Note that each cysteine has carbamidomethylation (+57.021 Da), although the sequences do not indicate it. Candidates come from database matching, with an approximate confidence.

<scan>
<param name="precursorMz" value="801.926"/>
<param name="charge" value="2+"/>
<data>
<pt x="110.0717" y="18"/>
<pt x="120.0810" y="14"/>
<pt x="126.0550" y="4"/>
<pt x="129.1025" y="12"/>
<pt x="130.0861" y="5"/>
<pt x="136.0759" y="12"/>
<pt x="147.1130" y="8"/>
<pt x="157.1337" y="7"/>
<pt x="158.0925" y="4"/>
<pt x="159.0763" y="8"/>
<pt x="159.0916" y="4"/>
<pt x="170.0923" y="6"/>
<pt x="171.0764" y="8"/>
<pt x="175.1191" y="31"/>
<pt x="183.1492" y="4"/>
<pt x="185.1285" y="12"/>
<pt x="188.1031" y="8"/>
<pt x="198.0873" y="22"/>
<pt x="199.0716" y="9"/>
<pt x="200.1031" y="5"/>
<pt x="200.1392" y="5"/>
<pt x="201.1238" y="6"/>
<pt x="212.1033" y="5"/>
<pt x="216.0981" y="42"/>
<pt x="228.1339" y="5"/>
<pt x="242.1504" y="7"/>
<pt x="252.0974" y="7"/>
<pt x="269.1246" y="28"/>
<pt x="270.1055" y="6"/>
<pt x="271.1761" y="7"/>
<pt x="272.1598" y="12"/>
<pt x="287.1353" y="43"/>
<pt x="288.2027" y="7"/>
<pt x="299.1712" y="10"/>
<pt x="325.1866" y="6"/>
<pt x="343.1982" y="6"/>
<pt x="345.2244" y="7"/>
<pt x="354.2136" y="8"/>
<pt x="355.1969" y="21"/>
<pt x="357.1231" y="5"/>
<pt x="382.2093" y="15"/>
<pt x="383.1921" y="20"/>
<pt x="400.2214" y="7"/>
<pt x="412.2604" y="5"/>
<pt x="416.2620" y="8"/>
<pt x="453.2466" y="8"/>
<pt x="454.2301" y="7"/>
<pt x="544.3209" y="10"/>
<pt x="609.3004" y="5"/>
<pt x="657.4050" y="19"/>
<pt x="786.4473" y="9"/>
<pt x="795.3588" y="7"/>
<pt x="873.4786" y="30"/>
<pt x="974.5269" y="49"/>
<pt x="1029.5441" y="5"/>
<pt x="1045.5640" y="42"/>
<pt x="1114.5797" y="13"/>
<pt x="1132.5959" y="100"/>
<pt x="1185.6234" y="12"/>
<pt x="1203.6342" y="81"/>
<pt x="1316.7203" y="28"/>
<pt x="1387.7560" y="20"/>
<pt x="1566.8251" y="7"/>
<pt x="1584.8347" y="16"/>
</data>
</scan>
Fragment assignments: {"175.1191": "y1", "288.2027": "y2", "416.2620": "y3", "544.3209": "y4", "657.4050": "y5", "786.4473": "y6", "873.4786": "y7", "974.5269": "y8", "1045.5640": "y9", "1132.5959": "y10", "1203.6342": "y11", "1316.7203": "y12", "1387.7560": "y13", "216.0981": "b2", "287.1353": "b3", "400.2214": "b4", "158.0925": "y1-NH3", "271.1761": "y2-NH3", "1114.5797": "y10-H2O", "1185.6234": "y11-H2O", "198.0873": "b2-H2O", "199.0716": "b2-NH3", "269.1246": "b3-H2O", "270.1055": "b3-NH3", "382.2093": "b4-H2O", "383.1921": "b4-NH3", "453.2466": "b5-H2O", "454.2301": "b5-NH3", "188.1031": "a2", "157.1337": "AL-CO internal", "159.0763": "SA internal", "185.1285": "AL internal", "242.1504": "LQ internal", "272.1598": "SAL internal", "343.1982": "SALA internal"}
Sequences that fit:
* QSALASATSELQQLR (99%)
Modified residues: none; Elemental formula: C66H115N21O25; Calculated monoisotopic mass: 1601.8373 Da; Bond coverage: 13 of 14; Order not fixed by the main ion series: Q1-S2

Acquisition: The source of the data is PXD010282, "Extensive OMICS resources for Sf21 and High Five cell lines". Species in the dataset: Spodoptera frugiperda and Trichoplusia ni. Experimental condition: strain: Sf21; material: cells; extract: tryptic peptides, high pH reversed-phase prefractionated; method: MaxQuant Andromeda peak list, HCD FTMS. Protein digestion was performed with trypsin. Fragment peaks have been charge-reduced to 1+ wherever their charge could be determined.